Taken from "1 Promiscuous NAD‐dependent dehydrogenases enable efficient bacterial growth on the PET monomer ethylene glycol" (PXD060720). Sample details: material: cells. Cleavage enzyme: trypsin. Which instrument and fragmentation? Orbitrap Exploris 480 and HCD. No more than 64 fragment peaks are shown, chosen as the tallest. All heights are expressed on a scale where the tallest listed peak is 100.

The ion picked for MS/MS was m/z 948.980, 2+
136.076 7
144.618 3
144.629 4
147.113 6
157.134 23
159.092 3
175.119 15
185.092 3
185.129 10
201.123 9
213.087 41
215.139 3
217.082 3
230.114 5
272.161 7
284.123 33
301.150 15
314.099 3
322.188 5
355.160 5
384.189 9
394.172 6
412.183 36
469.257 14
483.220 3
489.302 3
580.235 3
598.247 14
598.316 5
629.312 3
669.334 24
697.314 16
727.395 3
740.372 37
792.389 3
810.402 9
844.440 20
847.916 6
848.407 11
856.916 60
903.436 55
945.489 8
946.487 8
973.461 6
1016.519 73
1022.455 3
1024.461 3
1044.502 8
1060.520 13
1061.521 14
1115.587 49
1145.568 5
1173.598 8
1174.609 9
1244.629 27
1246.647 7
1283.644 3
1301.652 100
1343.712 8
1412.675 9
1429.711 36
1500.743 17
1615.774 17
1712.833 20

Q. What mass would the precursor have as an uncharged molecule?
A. The neutral mass is 1895.945 Da, from (m/z − 1.00728) × 2.

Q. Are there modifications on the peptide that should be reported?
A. No modifications to list.

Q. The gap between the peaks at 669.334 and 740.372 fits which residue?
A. Measured gap 71.038 versus residue mass 71.037: a match to alanine (A).

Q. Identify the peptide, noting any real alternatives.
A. ALPDAQGEVLYAAEFFR - very strong, 99%

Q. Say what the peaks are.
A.
m/z 1301.652: y11
m/z 1016.519: y8
m/z 856.916: y15 2+
m/z 903.436: y7
m/z 1115.587: y9
m/z 213.087: internal PD
m/z 740.372: y6
m/z 412.183: internal PDAQ
m/z 1429.711: y12
m/z 284.123: internal PDA
m/z 1244.629: y10
m/z 669.334: y5
m/z 157.134: a2
m/z 1712.833: y15
m/z 1500.743: y13
m/z 1615.774: y14
m/z 175.119: y1
m/z 469.257: y3
m/z 598.247: internal PDAQGE
m/z 848.407: y15-NH3 2+
m/z 185.129: b2
m/z 1412.675: y12-NH3
m/z 136.076: immonium Y
m/z 847.916: y15-H2O 2+
m/z 322.188: y2
m/z 185.092: internal PD-CO
m/z 1283.644: y11-H2O

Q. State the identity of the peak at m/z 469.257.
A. At m/z 469.257: y3, corresponding to the last 3 residues (FFR), charge 1+.

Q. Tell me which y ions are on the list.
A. y1, y2, y3, y5, y6, y7, y8, y9, y10, y11, y12, y13, y14 and y15.